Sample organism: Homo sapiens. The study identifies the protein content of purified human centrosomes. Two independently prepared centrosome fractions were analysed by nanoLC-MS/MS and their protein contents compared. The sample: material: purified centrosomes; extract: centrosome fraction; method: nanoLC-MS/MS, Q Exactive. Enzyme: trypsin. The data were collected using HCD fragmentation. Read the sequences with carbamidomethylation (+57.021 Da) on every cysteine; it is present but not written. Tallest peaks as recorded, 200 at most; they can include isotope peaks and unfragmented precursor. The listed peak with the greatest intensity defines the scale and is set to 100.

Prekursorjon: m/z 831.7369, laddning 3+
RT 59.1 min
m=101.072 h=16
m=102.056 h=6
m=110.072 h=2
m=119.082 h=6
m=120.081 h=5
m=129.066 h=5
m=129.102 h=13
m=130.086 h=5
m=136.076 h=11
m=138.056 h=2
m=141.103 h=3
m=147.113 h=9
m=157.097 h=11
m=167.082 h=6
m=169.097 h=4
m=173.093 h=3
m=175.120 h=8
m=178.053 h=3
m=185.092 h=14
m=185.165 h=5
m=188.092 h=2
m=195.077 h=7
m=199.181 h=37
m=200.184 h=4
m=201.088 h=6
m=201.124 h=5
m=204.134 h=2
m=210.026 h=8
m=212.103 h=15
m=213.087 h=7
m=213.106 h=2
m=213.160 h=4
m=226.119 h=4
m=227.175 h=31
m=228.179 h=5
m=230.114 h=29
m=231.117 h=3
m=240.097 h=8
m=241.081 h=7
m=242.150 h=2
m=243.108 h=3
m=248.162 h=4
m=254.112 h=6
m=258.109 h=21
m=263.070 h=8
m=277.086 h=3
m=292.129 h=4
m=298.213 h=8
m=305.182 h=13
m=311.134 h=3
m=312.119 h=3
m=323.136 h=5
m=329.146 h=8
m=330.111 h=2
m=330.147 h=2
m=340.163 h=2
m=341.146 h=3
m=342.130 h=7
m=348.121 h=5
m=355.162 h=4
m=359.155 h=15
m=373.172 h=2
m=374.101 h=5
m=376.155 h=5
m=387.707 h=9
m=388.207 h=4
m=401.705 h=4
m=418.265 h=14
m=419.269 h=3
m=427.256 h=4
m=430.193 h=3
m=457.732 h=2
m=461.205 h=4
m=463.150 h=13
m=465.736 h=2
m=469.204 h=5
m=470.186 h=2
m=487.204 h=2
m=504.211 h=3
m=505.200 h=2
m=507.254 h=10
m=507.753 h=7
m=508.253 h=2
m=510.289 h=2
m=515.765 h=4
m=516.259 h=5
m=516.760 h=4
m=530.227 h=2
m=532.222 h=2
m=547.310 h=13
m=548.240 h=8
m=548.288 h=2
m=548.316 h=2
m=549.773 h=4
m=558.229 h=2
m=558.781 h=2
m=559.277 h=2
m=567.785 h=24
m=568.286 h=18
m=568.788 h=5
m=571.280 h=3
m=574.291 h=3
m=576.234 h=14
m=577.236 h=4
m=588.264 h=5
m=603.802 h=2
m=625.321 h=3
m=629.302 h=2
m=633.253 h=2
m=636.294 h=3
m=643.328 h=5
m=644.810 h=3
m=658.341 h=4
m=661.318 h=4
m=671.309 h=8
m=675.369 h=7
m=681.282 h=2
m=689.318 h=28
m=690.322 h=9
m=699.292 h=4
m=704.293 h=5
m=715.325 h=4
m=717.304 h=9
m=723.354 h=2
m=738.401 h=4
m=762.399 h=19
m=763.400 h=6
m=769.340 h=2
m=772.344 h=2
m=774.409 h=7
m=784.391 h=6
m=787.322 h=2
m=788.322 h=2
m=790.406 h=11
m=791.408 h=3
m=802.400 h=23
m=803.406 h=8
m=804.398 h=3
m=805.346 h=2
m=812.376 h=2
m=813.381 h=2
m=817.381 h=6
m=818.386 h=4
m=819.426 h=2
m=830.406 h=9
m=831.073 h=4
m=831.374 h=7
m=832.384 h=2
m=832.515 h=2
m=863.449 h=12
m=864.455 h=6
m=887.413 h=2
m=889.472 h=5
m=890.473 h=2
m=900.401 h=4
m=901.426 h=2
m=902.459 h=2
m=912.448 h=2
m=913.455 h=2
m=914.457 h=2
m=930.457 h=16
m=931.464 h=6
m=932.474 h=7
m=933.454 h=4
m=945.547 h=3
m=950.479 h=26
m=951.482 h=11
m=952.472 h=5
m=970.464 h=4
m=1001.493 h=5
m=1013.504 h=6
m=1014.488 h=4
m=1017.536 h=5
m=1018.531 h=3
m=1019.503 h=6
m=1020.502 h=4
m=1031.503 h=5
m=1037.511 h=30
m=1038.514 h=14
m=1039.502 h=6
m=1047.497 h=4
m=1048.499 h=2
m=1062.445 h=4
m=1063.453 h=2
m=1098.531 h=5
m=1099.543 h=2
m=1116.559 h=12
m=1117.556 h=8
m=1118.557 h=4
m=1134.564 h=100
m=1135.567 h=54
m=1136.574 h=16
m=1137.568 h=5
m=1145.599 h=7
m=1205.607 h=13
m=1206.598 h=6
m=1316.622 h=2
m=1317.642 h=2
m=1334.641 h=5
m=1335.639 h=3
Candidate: LLAEM[Oxidation]DIQTQEAPSSTSQELGTK (confident)
Chemical formula: C103H173N27O42S
Calculated mass: 2492.1952 Da
Precursor error: -2.5 ppm
Share of listed intensity explained: 70%
Backbone bonds with an ion: 21 of 22
Peak labels: immonium Q = 101.072; immonium E = 102.056; y1-H2O = 129.102; y1-NH3 = 130.086; int(AP-CO) = 141.103; y1 = 147.113; int(PS-CO) = 157.097; int(PS-H2O) = 167.082; int(AP) = 169.097; int(AE-CO) = 173.093; int(PS) = 185.092; a2 = 199.181; a2 13C = 200.184; int(AE) = 201.088; y4-NH3^2+ = 201.124; int(QT-H2O) = 212.103; int(QT-H2O) 13C = 213.106; b2 = 227.175; b2 13C = 228.179; int(QT) = 230.114; int(QT) 13C = 231.117; int(QE-H2O) = 240.097; int(IQ) = 242.150; y2 = 248.162; int(QE) = 258.109; int(M[Oxidation]D) = 263.070; int(EM[Oxidation]) = 277.086; b3 = 298.213; y3 = 305.182; int(QEA-H2O) = 311.134; int(QEA) = 329.146; int(AEM[Oxidation]-H2O) = 330.111; int(QEA) 13C = 330.147; int(TQE-H2O) = 341.146; int(AEM[Oxidation]) = 348.121; int(TQE) = 359.155; int(PSST) = 373.172; int(M[Oxidation]DI) = 376.155; y4 = 418.265; y4 13C = 419.269; b4 = 427.256; int(TQEA) = 430.193; int(LAEM[Oxidation]) = 461.205; int(AEM[Oxidation]D) = 463.150; int(M[Oxidation]DIQ) = 504.211; int(EM[Oxidation]DI) = 505.200; b5-CH4SO = 510.289; y5 = 547.310; y5 13C = 548.316; y11-H2O^2+ = 558.781; y11^2+ = 567.785; y11^2+ 13C = 568.286; y11^2+ 13C2 = 568.788; b5 = 574.291; int(PSSTSQ) = 588.264; b6-CH4SO = 625.321; y6-NH3 = 658.341; a6 = 661.318; b6-H2O = 671.309; y6 = 675.369; b6 = 689.318; b6 13C = 690.322; b7-CH4SO = 738.401; y7 = 762.399; y7 13C = 763.400; b7-H2O = 784.391; b7 = 802.400; b7 13C = 803.406; y8 = 863.449; y8 13C = 864.455; a8 = 902.459; b8-H2O = 912.448; b8-H2O 13C = 913.455; b8-H2O 13C2 = 914.457; b8 = 930.457; b8 13C = 931.464; y9-H2O = 932.474; y9-NH3 = 933.454; y9 = 950.479; y9 13C = 951.482; b9-H2O = 1013.504; b9-NH3 = 1014.488; y10-H2O = 1019.503; y10-H2O 13C = 1020.502; b9 = 1031.503; y10 = 1037.511; y10 13C = 1038.514; y11-H2O = 1116.559; y11-H2O 13C = 1117.556; y11-H2O 13C2 = 1118.557; y11 = 1134.564; y11 13C = 1135.567; y11 13C2 = 1136.574; y11 13C3 = 1137.568; y12 = 1205.607; y13-H2O = 1316.622; y13 = 1334.641; y13 13C = 1335.639
Probable second peptide in the scan: LIYQQQVSSLEAQR/2 at m/z 831.94, with y1 = 175.120; b6 = 774.409; y7 = 790.406; y8 = 889.472; y9 = 1017.536; y10 = 1145.599